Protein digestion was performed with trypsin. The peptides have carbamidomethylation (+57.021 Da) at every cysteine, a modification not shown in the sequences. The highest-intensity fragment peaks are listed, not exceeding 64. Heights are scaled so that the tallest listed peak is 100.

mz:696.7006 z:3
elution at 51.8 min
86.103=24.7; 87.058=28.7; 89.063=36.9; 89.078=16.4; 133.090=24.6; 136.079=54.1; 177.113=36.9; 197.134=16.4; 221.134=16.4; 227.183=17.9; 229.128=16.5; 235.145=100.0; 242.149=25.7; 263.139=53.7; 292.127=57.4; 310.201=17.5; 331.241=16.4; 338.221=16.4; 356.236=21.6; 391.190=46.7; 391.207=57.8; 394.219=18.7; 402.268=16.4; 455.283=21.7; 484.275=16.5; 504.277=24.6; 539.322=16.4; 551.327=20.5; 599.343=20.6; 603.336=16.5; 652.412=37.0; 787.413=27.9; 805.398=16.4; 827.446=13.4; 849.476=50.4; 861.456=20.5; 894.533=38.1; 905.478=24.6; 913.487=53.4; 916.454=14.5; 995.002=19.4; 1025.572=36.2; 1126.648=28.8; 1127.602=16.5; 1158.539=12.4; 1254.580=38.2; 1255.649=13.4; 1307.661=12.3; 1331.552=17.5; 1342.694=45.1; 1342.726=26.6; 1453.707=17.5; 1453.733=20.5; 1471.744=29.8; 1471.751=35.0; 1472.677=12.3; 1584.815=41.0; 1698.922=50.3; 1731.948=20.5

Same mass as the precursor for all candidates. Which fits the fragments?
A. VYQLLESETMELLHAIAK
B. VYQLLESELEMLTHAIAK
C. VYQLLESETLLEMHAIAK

(A)
Matching the b and y ions to the spectrum gives 15 for A, 12 for B and 13 for C.

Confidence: high
Assigned peaks: 235.145 [a_2], 263.139 [b_2], 391.190 [b_3], 402.268 [y_4], 484.275 [internal QLLE], 504.277 [b_4], 539.322 [y_5], 599.343 [b_5-H2O], 652.412 [y_6], 849.476 [y_15^2], 894.533 [y_8], 913.487 [y_16^2], 995.002 [y_17^2], 1025.572 [y_9], 1126.648 [y_10], 1255.649 [y_11], 1342.694 [y_12], 1453.733 [y_13-H2O], 1471.744 [y_13], 1584.815 [y_14]